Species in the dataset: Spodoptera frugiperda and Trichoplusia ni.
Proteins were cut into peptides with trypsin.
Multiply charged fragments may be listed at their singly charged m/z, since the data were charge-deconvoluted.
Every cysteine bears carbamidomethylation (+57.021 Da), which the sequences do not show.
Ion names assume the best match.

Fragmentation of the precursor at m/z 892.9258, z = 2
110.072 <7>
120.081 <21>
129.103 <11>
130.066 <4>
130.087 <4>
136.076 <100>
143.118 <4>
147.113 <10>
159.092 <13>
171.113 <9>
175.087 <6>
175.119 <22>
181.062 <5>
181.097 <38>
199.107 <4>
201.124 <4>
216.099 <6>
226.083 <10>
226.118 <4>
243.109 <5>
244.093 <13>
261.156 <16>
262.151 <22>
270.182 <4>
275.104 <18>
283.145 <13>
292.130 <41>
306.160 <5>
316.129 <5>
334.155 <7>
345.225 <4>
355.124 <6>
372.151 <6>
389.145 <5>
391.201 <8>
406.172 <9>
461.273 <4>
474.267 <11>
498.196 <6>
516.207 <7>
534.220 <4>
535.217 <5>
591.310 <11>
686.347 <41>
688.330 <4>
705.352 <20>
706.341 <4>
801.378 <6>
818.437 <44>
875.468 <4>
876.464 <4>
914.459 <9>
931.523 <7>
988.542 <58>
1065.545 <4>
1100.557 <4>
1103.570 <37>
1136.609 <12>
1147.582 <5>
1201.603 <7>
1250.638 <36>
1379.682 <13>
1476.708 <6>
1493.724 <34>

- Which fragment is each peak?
    136.076 imm. Y
  988.542 y9
  818.437 y7
  292.130 b2
  1103.570 y10
  1250.638 y11
  1493.724 y13
  262.151 y2
  175.119 y1
  120.081 imm. F
  705.352 y6
  275.104 b2-NH3
  244.093 internal-NE
  1379.682 y12
  591.310 y5
  226.083 internal-NE-H2O
  171.113 internal-GI
  406.172 b3
  931.523 y8
  1476.708 y13-NH3
  372.151 internal-QNE
  216.099 internal-NE-CO
  535.217 b4
  389.145 b3-NH3
  243.109 internal-QN
  201.124 internal-SI
  688.330 y6-NH3
  143.118 internal-GI-CO

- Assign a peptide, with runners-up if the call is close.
  YQNEFDGIINSIESR [99%]

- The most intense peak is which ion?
  Identity of m/z 136.076: imm. Y - the immonium ion of tyrosine.

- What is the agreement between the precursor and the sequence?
  Calculation gives m/z 892.9261, hence an error of -0.4 ppm.

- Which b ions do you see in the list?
  b2, b3 and b4.